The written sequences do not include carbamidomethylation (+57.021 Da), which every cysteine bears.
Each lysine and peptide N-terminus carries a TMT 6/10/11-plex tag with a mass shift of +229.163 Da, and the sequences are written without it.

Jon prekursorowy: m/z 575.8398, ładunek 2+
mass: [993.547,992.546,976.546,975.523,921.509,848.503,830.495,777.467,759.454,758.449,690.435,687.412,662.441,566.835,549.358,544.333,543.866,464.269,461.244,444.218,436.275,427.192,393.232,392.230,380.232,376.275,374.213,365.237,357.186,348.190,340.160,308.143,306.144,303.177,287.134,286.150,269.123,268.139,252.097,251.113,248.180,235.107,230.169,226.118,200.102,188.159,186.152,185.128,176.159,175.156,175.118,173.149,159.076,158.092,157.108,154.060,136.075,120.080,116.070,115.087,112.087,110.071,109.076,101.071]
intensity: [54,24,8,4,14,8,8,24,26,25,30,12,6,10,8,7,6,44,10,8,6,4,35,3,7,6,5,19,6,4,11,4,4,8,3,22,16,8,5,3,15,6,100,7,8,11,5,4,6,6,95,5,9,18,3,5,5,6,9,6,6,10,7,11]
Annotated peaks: y1 +R (175.118); y2 +Q (303.177); y3 +A (374.213); y4 +S (461.244); y6 +LI (687.412); y7 +A (758.449); b1 +Y (393.232); b2 +A (464.269); b4 +LI (690.435); b5 +S (777.467); b6 +A (848.503); y1-H2O (157.108); y1-NH3 (158.092); y2-NH3 (286.150); y3-NH3 (357.186); y4-NH3 (444.218); b5-H2O (759.454); b6-H2O (830.495); a1 (365.237); a2 (436.275); a3 (549.358); a4 (662.441); precursor-H2O^2+ (566.835); int(SA) (159.076); int(AL) (185.128); int(AQ) (200.102); int(SAQ-H2O) (269.123); int(SAQ) (287.134); imm. Q (101.071); imm. R-NH3 (112.087); imm. Y (136.075); cleaved tag (230.169)
Peptide: YALISAQR - secure, 99%
Modified residues: only the fixed ones
Formula: C49[13C]4H88N13[15N]O14
Backbone bonds with an ion: 6 of 7
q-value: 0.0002
Order not fixed by the main ion series: none

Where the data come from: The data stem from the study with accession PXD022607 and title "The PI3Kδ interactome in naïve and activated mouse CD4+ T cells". Taxon: Mus musculus. Recorded for this sample: material: CD4+ T cell blasts; extract: streptavidin affinity purification; mixed: p110δ-AviTag vs control pull-down, unstimulated vs TCR-stimulated. The peptides result from digestion with trypsin. These are HCD spectra acquired on Q Exactive Plus.